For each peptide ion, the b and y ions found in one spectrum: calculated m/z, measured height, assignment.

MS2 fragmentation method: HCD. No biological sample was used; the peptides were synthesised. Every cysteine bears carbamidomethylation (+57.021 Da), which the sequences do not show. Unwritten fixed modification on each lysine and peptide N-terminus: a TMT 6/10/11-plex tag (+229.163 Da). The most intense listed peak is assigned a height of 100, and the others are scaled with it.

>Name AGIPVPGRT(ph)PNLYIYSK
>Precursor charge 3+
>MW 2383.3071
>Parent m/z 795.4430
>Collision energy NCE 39
301.207 26 b1
358.229 72 b2
376.276 39 y1
463.308 33 y2
471.313 100 b3
489.308 13 b8^2
568.366 10 b4
579.815 4 b9^2
626.371 40 y3
667.434 46 b5
739.455 21 y4
821.508 5 b7
902.518 17 y5
957.508 3 y14^2
1015.603 6 y6
1129.646 3 y7
1226.698 17 y8

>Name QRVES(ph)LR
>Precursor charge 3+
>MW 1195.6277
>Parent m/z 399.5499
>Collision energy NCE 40
175.119 100 y1
257.669 46 b2^2
288.203 31 y2
307.203 8 b3^2
358.229 60 b1
371.724 49 b4^2

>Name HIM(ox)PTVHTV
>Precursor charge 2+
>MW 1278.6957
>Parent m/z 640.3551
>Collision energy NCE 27
110.071 26 imm(H)
219.134 6 y2
356.193 56 y3
367.229 9 b1
462.762 10 b6^2
480.313 9 b2
531.292 100 b7^2
581.816 74 b8^2
627.349 20 b3
653.362 10 y6
825.449 10 b5
924.517 38 b6

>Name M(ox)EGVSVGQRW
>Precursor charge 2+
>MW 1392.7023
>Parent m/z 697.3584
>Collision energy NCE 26
205.097 11 y1
361.198 8 y2
377.206 29 b1
489.257 6 y3
506.248 42 b2
546.278 22 y4
595.313 100 b9^2
645.347 19 y5
662.338 44 b4
732.379 30 y6
749.370 29 b5
831.447 11 y7
848.439 39 b6
888.469 76 y8
905.460 16 b7
1017.511 47 y9
1033.519 19 b8